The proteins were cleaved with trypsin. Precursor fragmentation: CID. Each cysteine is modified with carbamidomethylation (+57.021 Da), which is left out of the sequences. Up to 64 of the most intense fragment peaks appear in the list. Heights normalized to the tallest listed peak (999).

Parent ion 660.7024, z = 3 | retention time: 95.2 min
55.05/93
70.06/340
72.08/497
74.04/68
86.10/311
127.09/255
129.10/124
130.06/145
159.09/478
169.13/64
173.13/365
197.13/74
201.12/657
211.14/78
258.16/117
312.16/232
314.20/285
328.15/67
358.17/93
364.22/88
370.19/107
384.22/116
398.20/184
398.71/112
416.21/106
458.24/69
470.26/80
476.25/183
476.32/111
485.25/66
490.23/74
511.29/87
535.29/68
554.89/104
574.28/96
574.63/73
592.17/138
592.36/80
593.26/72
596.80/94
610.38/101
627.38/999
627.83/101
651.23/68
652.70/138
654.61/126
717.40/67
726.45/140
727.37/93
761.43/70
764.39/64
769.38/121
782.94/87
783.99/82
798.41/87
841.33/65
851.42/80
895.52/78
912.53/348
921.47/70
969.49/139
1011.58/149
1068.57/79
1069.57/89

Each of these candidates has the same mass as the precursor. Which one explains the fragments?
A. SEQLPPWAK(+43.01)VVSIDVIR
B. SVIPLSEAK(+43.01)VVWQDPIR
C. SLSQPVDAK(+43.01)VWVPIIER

Option C, SLSQPVDAK(+43.01)VWVPIIER. Matches among the b and y ions: 0 for A, 1 for B and 14 for C.

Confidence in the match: good, 90%
Interpreted peaks: 70.06 = immonium P | 72.08 = immonium V | 86.10 = immonium L/I | 159.09 = immonium W | 173.13 = a2 | 201.12 = b2 | 211.14 = int(PI) | 312.16 = int(PVD) | 314.20 = y5^2 | 398.20 = b4-18 | 416.21 = b4 | 476.25 = b9-18^2 | 485.25 = b9^2 | 627.38 = y5 | 627.83 = b11^2 | 726.45 = y6 | 727.37 = b7 | 782.94 = y13^2 | 798.41 = b8 | 895.52 = y7-17 | 912.53 = y7 | 969.49 = b9 | 1011.58 = y8 | 1068.57 = b10